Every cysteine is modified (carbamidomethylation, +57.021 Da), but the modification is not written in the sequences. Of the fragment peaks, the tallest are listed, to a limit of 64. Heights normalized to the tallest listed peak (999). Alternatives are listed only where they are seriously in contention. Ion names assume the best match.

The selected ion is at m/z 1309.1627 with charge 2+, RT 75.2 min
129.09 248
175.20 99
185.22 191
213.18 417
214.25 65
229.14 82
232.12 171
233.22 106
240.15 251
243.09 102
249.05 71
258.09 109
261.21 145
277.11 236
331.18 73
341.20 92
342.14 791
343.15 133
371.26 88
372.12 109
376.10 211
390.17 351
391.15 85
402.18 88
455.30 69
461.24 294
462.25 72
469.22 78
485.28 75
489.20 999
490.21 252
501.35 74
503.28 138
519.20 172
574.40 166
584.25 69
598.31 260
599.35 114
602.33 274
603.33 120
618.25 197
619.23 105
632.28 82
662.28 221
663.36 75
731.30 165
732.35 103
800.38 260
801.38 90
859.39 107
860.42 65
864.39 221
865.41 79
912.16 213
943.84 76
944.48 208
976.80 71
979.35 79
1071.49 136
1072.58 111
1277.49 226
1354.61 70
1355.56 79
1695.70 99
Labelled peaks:
y(1) +R 175.20
y(2) +G 232.12
y(3) +V 331.18
y(4) +A 402.18
y(6) +LM(ox) 662.28
y(8) +SD 864.39
y(9) +D 979.35
y(17)++ 943.84
b(2) +IV 213.18
b(3) +E 342.14
b(4) +F 489.20
b(5) +I 602.33
b(6) +E 731.30
b(7) +K 859.39
b(9) +PD 1071.49
b(5)-H2O 584.25
a(2) 185.22
a(4) 461.24
a(5) 574.40
b(4) isotope 490.21
b(5) isotope 603.33
y(6) isotope 663.36
b(7) isotope 860.42
y(8) isotope 865.41
b(9) isotope 1072.58
ID: IVEFIEKPDQPQTLDSDLM(ox)AVGR
Reliability: 99%
Lower-ranked matches: none found
Chemical formula: C114H185N29O39S; Theoretical neutral mass: 2616.3105 Da; Precursor error: +0.1 ppm; Cleavages seen: 14 of 22

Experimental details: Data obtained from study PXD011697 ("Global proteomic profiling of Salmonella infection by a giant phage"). The sample analysed here came from Salmonella phage SPN3US. Sample details: material: cells; medium: M9CA medium with glucose. Proteolysis was carried out with trypsin. Spectra were acquired on Orbitrap Fusion Lumos. Fragments were measured at unit resolution, so match them within 0.5 m/z.